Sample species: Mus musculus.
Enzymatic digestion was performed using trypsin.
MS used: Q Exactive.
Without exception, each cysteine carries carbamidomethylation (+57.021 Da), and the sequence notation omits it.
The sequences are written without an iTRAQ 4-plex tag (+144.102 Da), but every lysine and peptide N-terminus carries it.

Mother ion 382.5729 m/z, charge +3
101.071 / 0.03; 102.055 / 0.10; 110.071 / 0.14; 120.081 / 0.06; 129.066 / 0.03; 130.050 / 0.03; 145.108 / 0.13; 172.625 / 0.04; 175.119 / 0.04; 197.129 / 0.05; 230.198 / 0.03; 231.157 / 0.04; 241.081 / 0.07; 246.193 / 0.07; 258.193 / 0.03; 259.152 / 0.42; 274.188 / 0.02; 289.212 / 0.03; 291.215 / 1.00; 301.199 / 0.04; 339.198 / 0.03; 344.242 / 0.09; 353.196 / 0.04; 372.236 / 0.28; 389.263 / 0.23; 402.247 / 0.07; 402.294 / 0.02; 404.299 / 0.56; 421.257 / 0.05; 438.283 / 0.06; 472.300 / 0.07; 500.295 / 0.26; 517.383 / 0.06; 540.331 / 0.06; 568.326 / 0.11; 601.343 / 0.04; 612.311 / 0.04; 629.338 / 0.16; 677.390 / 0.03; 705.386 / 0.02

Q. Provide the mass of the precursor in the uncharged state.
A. It comes to 1144.697 Da, via (m/z − 1.00728) × 3.

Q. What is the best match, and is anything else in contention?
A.
#1 NIQELLK (confidence 90%)

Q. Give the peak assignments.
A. 291.215 is y1, 404.299 is y2, 517.383 is y3, 259.152 is b1, 372.236 is b2, 500.295 is b3, 629.338 is b4, 274.188 is y1-NH3, 612.311 is b4-NH3, 231.157 is a1, 344.242 is a2, 472.300 is a3, 601.343 is a4, 101.071 is imm(Q), 102.055 is imm(E), 145.108 is whole tag

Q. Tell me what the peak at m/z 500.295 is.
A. The ion b3 accounts for m/z 500.295: the first 3 residues (NIQ), charge 1+.